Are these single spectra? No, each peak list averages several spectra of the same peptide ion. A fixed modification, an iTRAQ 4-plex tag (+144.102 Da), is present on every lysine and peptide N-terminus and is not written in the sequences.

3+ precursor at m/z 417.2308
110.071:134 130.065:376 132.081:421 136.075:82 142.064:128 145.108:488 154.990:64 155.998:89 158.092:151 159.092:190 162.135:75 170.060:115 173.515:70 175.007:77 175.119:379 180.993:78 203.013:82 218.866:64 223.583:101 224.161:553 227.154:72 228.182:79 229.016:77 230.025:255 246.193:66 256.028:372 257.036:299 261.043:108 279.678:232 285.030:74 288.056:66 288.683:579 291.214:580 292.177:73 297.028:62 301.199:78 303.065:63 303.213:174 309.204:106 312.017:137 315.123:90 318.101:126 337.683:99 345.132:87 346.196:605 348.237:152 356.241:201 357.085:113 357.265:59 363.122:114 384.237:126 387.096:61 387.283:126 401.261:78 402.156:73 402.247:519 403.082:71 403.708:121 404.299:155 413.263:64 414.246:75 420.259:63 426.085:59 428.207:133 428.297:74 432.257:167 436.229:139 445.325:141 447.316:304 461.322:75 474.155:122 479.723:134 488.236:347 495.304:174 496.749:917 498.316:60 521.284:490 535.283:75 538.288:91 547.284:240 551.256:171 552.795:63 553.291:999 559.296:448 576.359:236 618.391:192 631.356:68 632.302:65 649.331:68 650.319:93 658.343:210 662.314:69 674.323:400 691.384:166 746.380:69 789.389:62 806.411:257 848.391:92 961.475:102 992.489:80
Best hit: IWDDEKR [99%]
PTMs: only the fixed ones
Formula: C50[13C]6H88N14[15N]2O16
Calculated mass: 1248.6706 Da
Cleavages seen: 6 of 6
Peak labels: 175.119 y_1, 447.316 y_2, 224.161 y_2++, 576.359 y_3, 288.683 y_3++, 691.384 y_4, 346.196 y_4++, 806.411 y_5, 403.708 y_5++, 992.489 y_6, 496.749 y_6++, 559.296 b_3, 674.323 b_4, 538.288 b_6++, 158.092 y_1-NH3, 279.678 y_3-H2O++, 337.683 y_4-NH3++, 789.389 y_5-NH3, 488.236 y_6-NH3++, 632.302 internal DDEK, 159.092 imm W, 145.108 cleaved tag

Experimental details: The analysed material came from Plasmodium falciparum. Method used for fragmentation: HCD.